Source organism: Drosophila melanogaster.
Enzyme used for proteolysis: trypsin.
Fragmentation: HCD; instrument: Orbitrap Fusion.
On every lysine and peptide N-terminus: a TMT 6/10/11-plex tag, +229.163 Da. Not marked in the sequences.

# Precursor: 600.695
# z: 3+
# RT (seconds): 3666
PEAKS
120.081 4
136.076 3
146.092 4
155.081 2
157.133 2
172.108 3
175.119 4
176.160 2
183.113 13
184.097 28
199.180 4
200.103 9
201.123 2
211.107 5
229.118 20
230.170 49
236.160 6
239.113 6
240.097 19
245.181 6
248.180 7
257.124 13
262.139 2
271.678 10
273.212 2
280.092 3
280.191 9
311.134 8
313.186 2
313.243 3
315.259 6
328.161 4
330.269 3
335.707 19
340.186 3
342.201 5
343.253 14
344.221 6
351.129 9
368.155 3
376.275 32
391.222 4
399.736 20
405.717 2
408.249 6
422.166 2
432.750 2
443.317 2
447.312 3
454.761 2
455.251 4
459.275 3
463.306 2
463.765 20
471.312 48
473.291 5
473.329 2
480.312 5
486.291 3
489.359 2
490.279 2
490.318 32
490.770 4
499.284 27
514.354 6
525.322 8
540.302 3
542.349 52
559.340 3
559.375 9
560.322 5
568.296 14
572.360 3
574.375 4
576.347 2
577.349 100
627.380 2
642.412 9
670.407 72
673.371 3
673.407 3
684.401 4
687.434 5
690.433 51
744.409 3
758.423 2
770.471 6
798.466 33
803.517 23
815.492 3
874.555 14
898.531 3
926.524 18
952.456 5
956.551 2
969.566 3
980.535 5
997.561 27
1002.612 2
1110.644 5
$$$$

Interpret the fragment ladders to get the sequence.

The precursor, m/z 600.695 with charge state 3+, has neutral mass 1799.063 Da.

Start at 19.018 (water plus a proton) and follow the y series from the C-terminus:
y1 376.275: +357.257 = K(+229.16)
y2 490.318: +114.043 = N
y3 577.349: +87.031 = S
y4 690.433: +113.084 = L/I
y5 803.517: +113.084 = L/I
y6 874.555: +71.038 = A
y7 1002.612: +128.057 = Q
Going from the last y ion to the whole peptide (MH+): 797.46 = an unresolved gap

b-ion ladder, read starting at the N-terminus, from a single proton (1.007):
b1 343.253: +342.246 = L/I with the terminal +229.16
b2 471.312: +128.059 = Q
b3 542.349: +71.037 = A
b4 670.407: +128.058 = Q
b5 798.466: +128.059 = Q
b6 926.524: +128.058 = Q
b7 997.561: +71.037 = A
b8 1110.644: +113.083 = L/I

Answer: the peptide is LQAQQQALLSNK, with calculated mass 1799.067 Da. The mass differences alone cannot distinguish L from I.

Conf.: almost certain
Fragment matches:
| m/z | ion |
|---|---|
| 577.349 | y3 |
| 670.407 | b4 |
| 542.349 | b3 |
| 690.433 | y4 |
| 230.170 | whole tag |
| 471.312 | b2 |
| 798.466 | b5 |
| 490.318 | y2 |
| 376.275 | y1 |
| 997.561 | b7 |
| 803.517 | y5 |
| 926.524 | b6 |
| 343.253 | b1 |
| 874.555 | y6 |
| 257.124 | int QQ |
| 183.113 | int LS-H2O |
| 642.412 | a4 |
| 200.103 | int QA |
| 525.322 | b3-NH3 |
| 514.354 | a3 |
| 770.471 | a5 |
| 315.259 | a1 |
| 1110.644 | b8 |
| 473.291 | y2-NH3 |
| 980.535 | b7-NH3 |
| 560.322 | y3-NH3 |
| 328.161 | int QAQ |
| 559.340 | y3-H2O |
| 898.531 | a6 |
| 172.108 | int QA-CO |
| 673.407 | y4-NH3 |
| 969.566 | a7 |
| 1002.612 | y7 |
| 201.123 | int LS |
| 443.317 | a2 |
| 313.186 | int QAL |